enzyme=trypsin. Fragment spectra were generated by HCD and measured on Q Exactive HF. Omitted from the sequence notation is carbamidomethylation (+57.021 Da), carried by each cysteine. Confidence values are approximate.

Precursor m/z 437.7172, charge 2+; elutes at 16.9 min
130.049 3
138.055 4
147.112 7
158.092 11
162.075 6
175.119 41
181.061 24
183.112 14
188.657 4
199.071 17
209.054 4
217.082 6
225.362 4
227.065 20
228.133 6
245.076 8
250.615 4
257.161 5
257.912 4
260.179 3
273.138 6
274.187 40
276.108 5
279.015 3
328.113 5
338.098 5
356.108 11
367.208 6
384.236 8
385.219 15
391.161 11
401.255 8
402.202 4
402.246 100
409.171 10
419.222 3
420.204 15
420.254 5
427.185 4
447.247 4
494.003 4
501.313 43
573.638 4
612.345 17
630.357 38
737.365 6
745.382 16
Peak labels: y1 at 175.12, y2 at 274.19, y3 at 402.25, y4 at 501.31, y5 at 630.36, y6 at 745.38, b2 at 245.08, y1-NH3 at 158.09, y2-NH3 at 257.16, y3-H2O at 384.24, y3-NH3 at 385.22, y5-H2O at 612.35, b2-H2O at 227.07, b3-H2O at 356.11, a2 at 217.08, internal VQ at 228.13
Putative IDs:
#1 EDEVQVR - 99%
PTMs: none
Calculated monoisotopic mass: 873.4192 Da
Precursor error: +0.7 ppm
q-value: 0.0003